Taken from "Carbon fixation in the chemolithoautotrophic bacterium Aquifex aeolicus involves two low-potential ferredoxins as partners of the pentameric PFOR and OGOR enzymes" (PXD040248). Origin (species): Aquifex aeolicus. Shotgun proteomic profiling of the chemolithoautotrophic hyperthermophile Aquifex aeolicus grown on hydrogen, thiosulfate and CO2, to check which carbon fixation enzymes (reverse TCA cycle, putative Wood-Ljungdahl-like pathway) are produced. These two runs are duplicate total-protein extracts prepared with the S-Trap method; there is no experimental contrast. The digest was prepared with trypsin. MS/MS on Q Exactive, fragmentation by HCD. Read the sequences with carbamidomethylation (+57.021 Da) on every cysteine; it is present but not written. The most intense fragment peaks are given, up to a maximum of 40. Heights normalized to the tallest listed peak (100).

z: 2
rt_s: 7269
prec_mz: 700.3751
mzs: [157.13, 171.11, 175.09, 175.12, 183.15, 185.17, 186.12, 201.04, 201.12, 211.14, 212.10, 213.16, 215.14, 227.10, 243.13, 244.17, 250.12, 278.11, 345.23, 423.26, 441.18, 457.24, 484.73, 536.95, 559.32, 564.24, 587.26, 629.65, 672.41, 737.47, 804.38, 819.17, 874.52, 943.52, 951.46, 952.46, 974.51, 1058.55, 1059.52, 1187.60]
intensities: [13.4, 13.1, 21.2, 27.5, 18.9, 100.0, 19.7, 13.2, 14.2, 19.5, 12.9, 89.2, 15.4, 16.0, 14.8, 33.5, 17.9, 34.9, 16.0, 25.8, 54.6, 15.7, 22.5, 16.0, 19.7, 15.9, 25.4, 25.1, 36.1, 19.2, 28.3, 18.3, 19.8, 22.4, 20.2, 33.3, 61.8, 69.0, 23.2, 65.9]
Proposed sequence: VLEN(+0.98)GDVIVDLGR
P(correct): 0.99
Molecular formula: C60H102N16O22 | Theoretical neutral mass: 1398.7355 Da | Cleavages seen: 7 of 12 | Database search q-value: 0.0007 | From protein: Transcription termination/antitermination protein NusA (nusA, O66618) | Measured neutral mass: 1398.736 Da
Annotated peaks:
171.11  LG internal
175.12  y1
185.17  a2
213.16  b2
215.14  LE-28 internal
243.13  LE internal
345.23  y3
457.24  b4
559.32  y5
672.41  y6
943.52  y9
1058.55  y10
1187.60  y11